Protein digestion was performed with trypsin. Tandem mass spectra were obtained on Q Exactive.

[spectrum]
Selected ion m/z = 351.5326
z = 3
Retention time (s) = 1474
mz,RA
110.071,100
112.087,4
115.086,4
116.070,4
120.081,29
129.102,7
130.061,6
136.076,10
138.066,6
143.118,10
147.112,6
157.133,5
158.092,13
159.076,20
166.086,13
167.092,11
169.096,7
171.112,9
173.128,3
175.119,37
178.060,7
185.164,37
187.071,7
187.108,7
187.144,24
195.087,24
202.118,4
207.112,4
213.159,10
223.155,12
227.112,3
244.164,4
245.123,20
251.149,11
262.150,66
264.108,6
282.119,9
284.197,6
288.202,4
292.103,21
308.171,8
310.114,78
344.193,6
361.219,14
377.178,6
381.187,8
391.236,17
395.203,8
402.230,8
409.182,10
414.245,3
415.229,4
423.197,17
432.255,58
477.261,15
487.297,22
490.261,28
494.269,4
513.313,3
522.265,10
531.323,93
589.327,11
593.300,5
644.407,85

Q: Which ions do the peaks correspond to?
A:
y1	175.12
y2	262.15
y3	361.22
y4	432.26
y5	531.32
y6	644.41
y7 2+	391.24
y9 2+	477.26
b4	409.18
b5	522.27
y1-NH3	158.09
y2-NH3	245.12
y3-NH3	344.19
y4-H2O	414.25
y4-NH3	415.23
y5-H2O	513.31
a2	187.11
a4	381.19
a5	494.27
int. VA-CO	143.12
int. GH-CO	167.09
int. VA	171.11
int. LV-CO	185.16
int. GH	195.09
int. LV	213.16
int. HL-CO	223.16
int. HL	251.15
int. LVA	284.20
int. GHL	308.17
int. DGH	310.11
int. DGHL	423.20
imm H	110.07
imm R-NH3	112.09

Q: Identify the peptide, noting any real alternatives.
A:
  VDGHLVAVSR 0.99

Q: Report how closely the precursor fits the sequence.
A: The theoretical m/z is 351.5331, which gives an error of -1.4 ppm.

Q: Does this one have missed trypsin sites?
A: No missed sites.

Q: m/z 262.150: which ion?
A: The peak at m/z 262.150 is assigned to y2, which represents the last 2 residues (SR), charge 1+.